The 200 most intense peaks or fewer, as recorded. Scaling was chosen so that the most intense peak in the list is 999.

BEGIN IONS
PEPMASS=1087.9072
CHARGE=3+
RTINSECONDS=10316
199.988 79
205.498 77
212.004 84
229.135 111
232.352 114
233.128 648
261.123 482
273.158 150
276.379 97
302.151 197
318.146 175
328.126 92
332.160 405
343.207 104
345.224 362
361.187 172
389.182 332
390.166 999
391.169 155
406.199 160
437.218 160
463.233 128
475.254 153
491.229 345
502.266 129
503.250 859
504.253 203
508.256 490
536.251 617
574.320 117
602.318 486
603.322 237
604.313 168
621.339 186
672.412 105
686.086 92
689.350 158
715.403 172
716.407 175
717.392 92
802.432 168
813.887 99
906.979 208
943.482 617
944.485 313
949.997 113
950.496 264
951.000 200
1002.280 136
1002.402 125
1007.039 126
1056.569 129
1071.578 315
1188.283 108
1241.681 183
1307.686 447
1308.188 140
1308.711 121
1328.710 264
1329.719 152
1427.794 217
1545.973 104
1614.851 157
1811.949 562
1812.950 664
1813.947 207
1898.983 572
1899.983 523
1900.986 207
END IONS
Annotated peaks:
345.22: y3
717.39: y7
943.48: y9
1071.58: y10
1241.68: y12
621.34: y12^2
1328.71: y13
1427.79: y14
1811.95: y18
1898.98: y19
950.00: y19^2
302.15: b3
536.25: b5
463.23: y9-H2O^2
1307.69: b25-H2O^2
508.26: a5
318.15: GPY internal
332.16: PYA internal
389.18: GPYA internal
390.17: PYE internal
406.20: YEI internal
503.25: IPYE internal
602.32: PYEIV internal
715.40: PYEIVI internal
391.17: PYE internal+i
504.25: IPYE internal+i
603.32: PYEIV internal+i
944.49: y9+i
1308.19: b25-H2O^2+i
1329.72: y13+i
1812.95: y18+i
1813.95: y18+2i
1899.98: y19+i
1900.99: y19+2i
Best candidate: FGPYAIPYEIVISPTGEVSGIKPESVADAVR (strong)
Precursor mass error: +0.9 ppm
Cleavages seen: 11 of 30
From protein: Heptosyltransferase (CT0221, Q8KFV0)
Location: 413-443
Protein's organism: Chlorobaculum tepidum
Precursor neutral mass: 3260.700 Da
Order taken from the database: F1-P3, Y4-A5, I6-I12, P14-E17, G20-I21, P23-E24, S25-D28, A29-R31

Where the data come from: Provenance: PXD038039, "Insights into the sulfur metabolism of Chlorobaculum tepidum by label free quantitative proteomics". The sample was taken from Chlorobaculum tepidum TLS. Sample details: material: whole cell lysate; time: 40 hours post incubation. Cleaved with trypsin. Fragmented by HCD.